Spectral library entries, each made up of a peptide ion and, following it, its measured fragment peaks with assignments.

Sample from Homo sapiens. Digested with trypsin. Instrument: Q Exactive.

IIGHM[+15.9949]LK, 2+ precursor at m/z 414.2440
129.10;18 "y1-H2O"
130.09;9 "y1-NH3"
143.12;8 "internal-IG-CO"
147.11;10 "y1"
171.11;15 "internal-IG"
195.09;8 "internal-GH"
199.18;100 "a2"
219.27;18
227.17;14 "b2"
234.14;15
258.88;17
269.16;3 "y5-CH4SO++"
272.65;3 "y4++"
278.13;8
278.95;7
301.10;3
301.16;11 "y5++"
305.76;4
320.89;4
338.89;9
342.12;15 "internal-GHM[+15.9949]"
343.23;4 "y3-CH4SO"
344.98;13
357.70;15 "y6++"
391.21;4
407.23;22 "y3"
430.27;17
455.21;10 "internal-IGHM[+15.9949]"
465.21;3
502.28;7
504.29;4
537.31;55 "y5-CH4SO"
544.30;11 "y4"
568.29;3 "b5"
601.31;73 "y5"
650.40;20 "y6-CH4SO"
658.36;16
698.35;3
714.39;20 "y6"
715.38;49
How sure: 99%